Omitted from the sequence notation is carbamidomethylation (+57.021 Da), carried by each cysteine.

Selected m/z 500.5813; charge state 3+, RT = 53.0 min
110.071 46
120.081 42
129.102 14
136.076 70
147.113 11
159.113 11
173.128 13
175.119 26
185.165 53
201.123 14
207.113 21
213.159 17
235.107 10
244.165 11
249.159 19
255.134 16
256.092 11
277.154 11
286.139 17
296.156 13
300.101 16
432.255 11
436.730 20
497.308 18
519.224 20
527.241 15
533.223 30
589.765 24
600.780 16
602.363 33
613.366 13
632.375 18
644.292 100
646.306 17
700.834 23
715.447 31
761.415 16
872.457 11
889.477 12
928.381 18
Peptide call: VLSFFEADMERR
How sure: 0.99
Close rivals: none
Modifications: none | Molecular formula: C66H102N18O20S | Calculated monoisotopic mass: 1498.7238 Da | Error: -1.2 ppm | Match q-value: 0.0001 | Protein: KIF-binding protein (Kifbp, Q6ZPU9) | Position in protein: 428-439 | Neutral mass: 1498.722 Da | Stretches of unproven order: F5-D8, M9-R11
What each peak is:
110.071 46 unassigned
120.081 42 imm(F)
129.102 14 unassigned
136.076 70 unassigned
147.113 11 unassigned
159.113 11 unassigned
173.128 13 unassigned
175.119 26 y1
185.165 53 a2
201.123 14 unassigned
207.113 21 unassigned
213.159 17 b2
235.107 10 unassigned
244.165 11 unassigned
249.159 19 unassigned
255.134 16 unassigned
256.092 11 unassigned
277.154 11 unassigned
286.139 17 unassigned
296.156 13 y4(2+)
300.101 16 unassigned
432.255 11 unassigned
436.730 20 unassigned
497.308 18 unassigned
519.224 20 unassigned
527.241 15 y8(2+)
533.223 30 unassigned
589.765 24 unassigned
600.780 16 y9(2+)
602.363 33 unassigned
613.366 13 unassigned
632.375 18 unassigned
644.292 100 y10(2+)
646.306 17 unassigned
700.834 23 y11(2+)
715.447 31 unassigned
761.415 16 unassigned
872.457 11 unassigned
889.477 12 unassigned
928.381 18 unassigned

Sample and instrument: The study covers Homo sapiens and Mus musculus. The digesting enzyme was trypsin. The fragments were produced by HCD.